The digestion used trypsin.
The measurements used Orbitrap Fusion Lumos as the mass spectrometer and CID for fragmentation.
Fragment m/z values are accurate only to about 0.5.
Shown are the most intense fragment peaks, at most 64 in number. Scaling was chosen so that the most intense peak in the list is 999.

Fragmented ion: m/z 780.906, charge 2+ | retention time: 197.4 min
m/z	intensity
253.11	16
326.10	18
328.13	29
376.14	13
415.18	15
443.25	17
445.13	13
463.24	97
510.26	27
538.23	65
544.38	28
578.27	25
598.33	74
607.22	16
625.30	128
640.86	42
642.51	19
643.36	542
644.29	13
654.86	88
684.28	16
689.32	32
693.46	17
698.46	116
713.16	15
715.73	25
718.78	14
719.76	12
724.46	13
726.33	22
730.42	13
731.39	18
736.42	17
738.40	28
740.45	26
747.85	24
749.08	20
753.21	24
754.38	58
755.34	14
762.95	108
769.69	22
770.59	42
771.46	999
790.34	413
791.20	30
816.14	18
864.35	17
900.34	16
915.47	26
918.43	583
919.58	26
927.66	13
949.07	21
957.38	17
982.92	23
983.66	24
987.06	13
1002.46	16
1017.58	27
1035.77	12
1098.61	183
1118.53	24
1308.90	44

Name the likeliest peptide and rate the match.
(tmt)-NVTVQPDDPISF
Estimated probability: 99%
Other contenders: none

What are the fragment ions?
ion	m/z
y2	253.11
y4	463.24
b3	544.38
y5	578.27
b4-H2O	625.30
b4	643.36
b4 isotope	644.29
b5-NH3	754.38
b5-NH3 isotope	755.34
b5	771.46
y7	790.34
y7 isotope	791.20
y8	918.43
y8 isotope	919.58
b7	983.66
y9	1017.58
b8	1098.61
y10	1118.53
b10	1308.90

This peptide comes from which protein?
Coatomer subunit beta (Copb1, P23514), residues 662 to 673.

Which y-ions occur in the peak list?
y2, y4, y5, y7, y8, y9 and y10.

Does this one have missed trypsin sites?
No missed cleavages.